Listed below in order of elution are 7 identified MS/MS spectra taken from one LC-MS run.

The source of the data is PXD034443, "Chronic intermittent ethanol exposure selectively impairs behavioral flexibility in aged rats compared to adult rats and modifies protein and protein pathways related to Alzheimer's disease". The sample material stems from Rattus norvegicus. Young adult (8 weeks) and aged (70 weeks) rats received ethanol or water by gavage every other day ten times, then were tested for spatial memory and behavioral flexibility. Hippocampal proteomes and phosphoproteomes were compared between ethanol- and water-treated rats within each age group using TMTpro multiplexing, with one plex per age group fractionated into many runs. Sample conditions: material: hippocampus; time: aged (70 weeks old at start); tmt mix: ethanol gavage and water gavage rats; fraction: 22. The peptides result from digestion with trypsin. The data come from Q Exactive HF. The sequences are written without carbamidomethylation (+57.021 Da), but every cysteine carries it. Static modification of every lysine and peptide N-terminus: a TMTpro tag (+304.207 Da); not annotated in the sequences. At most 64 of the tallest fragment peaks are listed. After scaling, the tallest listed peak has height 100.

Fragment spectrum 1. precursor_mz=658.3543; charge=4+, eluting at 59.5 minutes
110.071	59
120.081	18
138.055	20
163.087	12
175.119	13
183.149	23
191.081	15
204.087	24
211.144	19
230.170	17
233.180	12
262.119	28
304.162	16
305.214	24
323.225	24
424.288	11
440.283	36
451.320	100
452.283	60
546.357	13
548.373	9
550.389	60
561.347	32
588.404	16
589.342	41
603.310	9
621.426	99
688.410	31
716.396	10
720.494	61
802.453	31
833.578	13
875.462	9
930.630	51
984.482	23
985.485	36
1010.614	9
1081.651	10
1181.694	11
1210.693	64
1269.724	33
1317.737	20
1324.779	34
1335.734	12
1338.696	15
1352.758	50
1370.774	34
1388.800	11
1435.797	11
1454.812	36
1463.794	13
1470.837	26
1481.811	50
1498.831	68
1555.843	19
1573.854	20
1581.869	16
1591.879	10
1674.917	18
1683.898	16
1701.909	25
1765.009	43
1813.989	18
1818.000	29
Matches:
- KASDAEIMSSQSALALDER (prob. 90%)
Fragment ions: y1 at 175.119, y2 at 304.162, intact tag at 305.214, y5 at 603.310, y6 at 716.396, b4 at 1010.614, b5 at 1081.651, b6 at 1210.693, b8 at 1454.812

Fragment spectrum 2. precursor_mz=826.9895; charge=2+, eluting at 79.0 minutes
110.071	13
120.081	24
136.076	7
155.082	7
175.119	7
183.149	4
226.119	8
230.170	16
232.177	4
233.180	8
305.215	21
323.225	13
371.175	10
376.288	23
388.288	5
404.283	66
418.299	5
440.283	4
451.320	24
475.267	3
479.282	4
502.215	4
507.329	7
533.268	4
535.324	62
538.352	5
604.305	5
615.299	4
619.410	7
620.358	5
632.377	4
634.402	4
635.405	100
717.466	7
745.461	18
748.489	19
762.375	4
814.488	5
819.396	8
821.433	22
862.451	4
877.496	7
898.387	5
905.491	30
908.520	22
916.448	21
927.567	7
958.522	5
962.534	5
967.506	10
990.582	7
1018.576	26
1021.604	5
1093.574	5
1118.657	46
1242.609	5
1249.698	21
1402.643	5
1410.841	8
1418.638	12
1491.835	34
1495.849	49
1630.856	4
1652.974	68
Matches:
- VMPICLPSK (prob. 99%)
Fragment ions: intact tag at 305.215, PIC internal at 371.175, a1 at 376.288, b1 at 404.283, y1 at 451.320, MPIC internal at 502.215, a2 at 507.329, b2 at 535.324, y2 at 538.352, b3 at 632.377, y3 at 635.405, a4 at 717.466, b4 at 745.461, y4 at 748.489, a5 at 877.496, b5 at 905.491, y5 at 908.520, a6 at 990.582, b6 at 1018.576, y6 at 1021.604, y7 at 1118.657, y8 at 1249.698, precursor at 1652.974

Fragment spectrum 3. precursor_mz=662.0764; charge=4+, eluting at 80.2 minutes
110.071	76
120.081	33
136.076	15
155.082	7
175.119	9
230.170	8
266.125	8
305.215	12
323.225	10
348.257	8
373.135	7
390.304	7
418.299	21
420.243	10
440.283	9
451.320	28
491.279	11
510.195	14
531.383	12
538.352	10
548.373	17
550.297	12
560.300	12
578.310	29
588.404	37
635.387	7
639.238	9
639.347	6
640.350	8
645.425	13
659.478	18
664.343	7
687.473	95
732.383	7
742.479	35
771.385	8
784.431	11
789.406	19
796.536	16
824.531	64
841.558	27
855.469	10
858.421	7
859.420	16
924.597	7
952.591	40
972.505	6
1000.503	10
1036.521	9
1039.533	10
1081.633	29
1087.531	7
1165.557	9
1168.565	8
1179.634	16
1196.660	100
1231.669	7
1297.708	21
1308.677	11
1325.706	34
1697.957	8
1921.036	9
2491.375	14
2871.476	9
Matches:
- DASPGGPGGPGFASTDISMYTLSR (prob. 90%)
Fragment ions: immonium F at 120.081, immonium Y at 136.076, y1 at 175.119, intact tag at 305.215, b1 at 420.243, b2 at 491.279, b3-H2O at 560.300, b3 at 578.310, y5 at 639.347, b5 at 732.383, b6 at 789.406, a9 at 972.505, b9 at 1000.503, y10-H2O at 1168.565

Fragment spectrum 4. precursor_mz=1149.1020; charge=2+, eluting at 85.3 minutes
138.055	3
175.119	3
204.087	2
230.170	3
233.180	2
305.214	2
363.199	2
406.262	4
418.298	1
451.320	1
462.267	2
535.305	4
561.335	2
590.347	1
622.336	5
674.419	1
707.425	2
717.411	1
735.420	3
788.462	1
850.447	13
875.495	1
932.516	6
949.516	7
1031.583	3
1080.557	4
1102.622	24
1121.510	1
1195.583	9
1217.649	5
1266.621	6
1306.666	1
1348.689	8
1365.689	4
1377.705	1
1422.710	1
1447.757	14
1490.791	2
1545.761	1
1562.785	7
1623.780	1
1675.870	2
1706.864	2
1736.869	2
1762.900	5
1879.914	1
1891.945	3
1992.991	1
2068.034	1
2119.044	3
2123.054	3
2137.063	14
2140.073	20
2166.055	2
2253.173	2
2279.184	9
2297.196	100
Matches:
- TESIDVMDAVGSNIVVSTR (prob. 99%)
Fragment ions: y1 at 175.119, intact tag at 305.214, y3 at 363.199, b1 at 406.262, y4 at 462.267, b2 at 535.305, y5 at 561.335, b3 at 622.336, y6 at 674.419, a4 at 707.425, b4-H2O at 717.411, b4 at 735.420, y7 at 788.462, b5 at 850.447, y8 at 875.495, y9 at 932.516, b6 at 949.516, y10 at 1031.583, b7 at 1080.557, y11 at 1102.622, b8 at 1195.583, y12 at 1217.649, b9 at 1266.621, y13 at 1348.689, b10 at 1365.689, b11 at 1422.710, y14 at 1447.757, y15-NH3 at 1545.761, y15 at 1562.785, b13 at 1623.780, y16 at 1675.870, b14 at 1736.869, y17 at 1762.900, y18 at 1891.945, precursor at 2297.196

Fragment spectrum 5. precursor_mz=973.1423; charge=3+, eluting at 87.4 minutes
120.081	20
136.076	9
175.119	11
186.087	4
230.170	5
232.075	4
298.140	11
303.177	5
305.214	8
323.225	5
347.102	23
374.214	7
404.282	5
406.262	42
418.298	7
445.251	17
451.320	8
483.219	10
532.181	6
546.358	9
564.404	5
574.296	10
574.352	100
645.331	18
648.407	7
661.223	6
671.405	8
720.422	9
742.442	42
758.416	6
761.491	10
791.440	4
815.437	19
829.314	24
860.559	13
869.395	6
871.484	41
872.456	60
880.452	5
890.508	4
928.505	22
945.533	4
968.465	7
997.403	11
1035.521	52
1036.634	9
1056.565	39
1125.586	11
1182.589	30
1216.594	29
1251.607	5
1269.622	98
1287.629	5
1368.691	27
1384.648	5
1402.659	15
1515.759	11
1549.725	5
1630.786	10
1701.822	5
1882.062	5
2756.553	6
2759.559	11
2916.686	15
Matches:
- TPAPAEGQCADFVSFYGGLAEAAQR (prob. 99%)
Fragment ions: immonium F at 120.081, immonium Y at 136.076, y1 at 175.119, GQ internal at 186.087, CA internal at 232.075, PAE internal at 298.140, y2 at 303.177, intact tag at 305.214, CAD internal at 347.102, y3 at 374.214, b1 at 406.262, y4 at 445.251, PAEGQ internal at 483.219, a3 at 546.358, y5 at 574.296, b3 at 574.352, y6 at 645.331, b4 at 671.405, b5 at 742.442, y7 at 758.416, y8 at 815.437, b6 at 871.484, y9 at 872.456, b7 at 928.505, y10 at 1035.521, b8 at 1056.565, y11 at 1182.589, b9 at 1216.594, y12-H2O at 1251.607, y12 at 1269.622, b10 at 1287.629, y13 at 1368.691, b11-H2O at 1384.648, b11 at 1402.659, y14 at 1515.759, b12 at 1549.725, y15 at 1630.786, y16 at 1701.822

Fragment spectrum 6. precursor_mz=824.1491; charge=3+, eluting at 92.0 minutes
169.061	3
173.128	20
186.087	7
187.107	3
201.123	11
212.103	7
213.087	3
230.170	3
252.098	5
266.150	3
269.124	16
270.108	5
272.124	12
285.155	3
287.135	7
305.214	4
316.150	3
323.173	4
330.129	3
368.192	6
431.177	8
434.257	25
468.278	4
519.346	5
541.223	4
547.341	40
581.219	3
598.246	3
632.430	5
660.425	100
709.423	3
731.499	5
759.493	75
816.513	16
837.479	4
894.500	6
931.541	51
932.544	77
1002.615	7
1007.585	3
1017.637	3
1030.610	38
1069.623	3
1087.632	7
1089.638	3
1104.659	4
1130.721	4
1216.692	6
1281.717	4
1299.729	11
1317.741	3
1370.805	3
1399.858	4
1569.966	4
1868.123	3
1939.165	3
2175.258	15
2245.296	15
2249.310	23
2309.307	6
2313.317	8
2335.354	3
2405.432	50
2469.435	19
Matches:
- YAGLQGLM[Oxidation]SVLAEIRPK (prob. 90%)
Fragment ions: intact tag at 305.214, b1 at 468.278, b4 at 709.423, b5 at 837.479, b6 at 894.500, b7 at 1007.585, y6 at 1017.637, y7 at 1130.721, y10-CH4SO at 1399.858, y12-CH4SO at 1569.966, y15-CH4SO at 1868.123, y16-CH4SO at 1939.165

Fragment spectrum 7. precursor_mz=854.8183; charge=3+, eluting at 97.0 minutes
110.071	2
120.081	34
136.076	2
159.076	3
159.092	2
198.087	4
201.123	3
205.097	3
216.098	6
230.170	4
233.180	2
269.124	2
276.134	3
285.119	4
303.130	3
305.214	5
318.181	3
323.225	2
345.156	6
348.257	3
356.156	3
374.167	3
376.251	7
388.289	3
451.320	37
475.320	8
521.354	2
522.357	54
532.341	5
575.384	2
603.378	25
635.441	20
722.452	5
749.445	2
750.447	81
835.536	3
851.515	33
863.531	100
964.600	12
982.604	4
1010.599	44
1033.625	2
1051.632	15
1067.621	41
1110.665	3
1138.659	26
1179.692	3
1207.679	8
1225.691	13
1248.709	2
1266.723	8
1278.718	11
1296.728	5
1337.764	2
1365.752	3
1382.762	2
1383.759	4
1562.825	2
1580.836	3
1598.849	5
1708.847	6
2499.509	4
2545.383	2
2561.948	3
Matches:
- AVGAFLFGASASQSLTDIAK (prob. 99%)
Fragment ions: immonium F at 120.081, AS internal at 159.076, SQ-H2O internal at 198.087, SL internal at 201.123, FG internal at 205.097, SQ internal at 216.098, GAF internal at 276.134, SQS-H2O internal at 285.119, SQS internal at 303.130, intact tag at 305.214, LFG internal at 318.181, a1 at 348.257, SASQ internal at 374.167, b1 at 376.251, y1 at 451.320, b2 at 475.320, y2 at 522.357, b3 at 532.341, a4 at 575.384, b4 at 603.378, y3 at 635.441, a5 at 722.452, b5 at 750.447, a6 at 835.536, y5 at 851.515, b6 at 863.531, y6 at 964.600, a7 at 982.604, b7 at 1010.599, y7-H2O at 1033.625, y7 at 1051.632, b8 at 1067.621, a9 at 1110.665, b9 at 1138.659, y8 at 1179.692, b10-H2O at 1207.679, b10 at 1225.691, y9-H2O at 1248.709, y9 at 1266.723, b11-H2O at 1278.718, b11 at 1296.728, y10 at 1337.764, b12-H2O at 1365.752, b12 at 1383.759, b14-H2O at 1580.836, b14 at 1598.849